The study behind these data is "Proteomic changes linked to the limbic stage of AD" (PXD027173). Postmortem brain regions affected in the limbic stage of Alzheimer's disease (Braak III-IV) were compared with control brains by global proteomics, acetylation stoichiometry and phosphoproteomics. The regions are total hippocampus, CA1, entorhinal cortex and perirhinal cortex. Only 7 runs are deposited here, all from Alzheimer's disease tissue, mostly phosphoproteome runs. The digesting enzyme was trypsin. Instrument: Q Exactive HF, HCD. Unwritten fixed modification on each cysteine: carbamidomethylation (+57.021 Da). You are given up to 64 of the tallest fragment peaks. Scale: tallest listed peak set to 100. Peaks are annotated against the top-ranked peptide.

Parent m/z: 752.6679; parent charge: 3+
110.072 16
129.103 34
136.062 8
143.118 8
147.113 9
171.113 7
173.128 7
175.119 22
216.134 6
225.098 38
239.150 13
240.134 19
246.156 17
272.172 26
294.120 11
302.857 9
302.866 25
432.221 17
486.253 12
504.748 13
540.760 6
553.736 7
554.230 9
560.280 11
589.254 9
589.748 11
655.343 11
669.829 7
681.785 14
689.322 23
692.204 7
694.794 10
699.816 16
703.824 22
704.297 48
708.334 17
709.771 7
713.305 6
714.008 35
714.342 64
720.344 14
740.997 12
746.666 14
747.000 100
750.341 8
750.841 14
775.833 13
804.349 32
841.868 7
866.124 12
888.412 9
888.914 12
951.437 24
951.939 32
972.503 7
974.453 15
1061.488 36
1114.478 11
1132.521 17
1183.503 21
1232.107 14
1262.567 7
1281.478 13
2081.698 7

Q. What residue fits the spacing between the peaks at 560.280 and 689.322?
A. Spacing 129.042 -> glutamate (E), residue mass 129.043.

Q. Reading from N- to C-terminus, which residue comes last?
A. It is arginine (R).

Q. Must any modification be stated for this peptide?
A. Yes, the peptide is modified: phosphorylation on S4.

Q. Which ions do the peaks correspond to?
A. 110.072 (imm. H); 143.118 (GL-CO internal); 171.113 (GL internal); 175.119 (y1); 239.150 (b2-H2O); 240.134 (b2-NH3); 246.156 (y2); 432.221 (y4); 553.736 (b9-H2O 2+); 554.230 (b9-NH3 2+); 560.280 (y5); 589.254 (b10-H2O 2+); 589.748 (b10-NH3 2+); 689.322 (y6); 699.816 (y13 2+); 746.666 (precursor-H2O 3+); 747.000 (precursor-NH3 3+); 750.341 (y14 2+); 775.833 (b14-NH3 2+); 804.349 (y7); 888.412 (y16 2+); 888.914 (y16 2+ isotope); 951.437 (y18-H3PO4 2+); 951.939 (y18-H3PO4 2+ isotope); 974.453 (y9); 1061.488 (y10); 1132.521 (y11)

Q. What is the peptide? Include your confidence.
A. QKGS(ph)YLTHEASGLDEQGEAR (98%)

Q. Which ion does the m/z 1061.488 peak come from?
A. m/z 1061.488 is due to y10, that is, the last 10 residues (SGLDEQGEAR), charge 1+.

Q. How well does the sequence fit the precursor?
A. The m/z should be 752.6691 in theory, so the error is -1.6 ppm.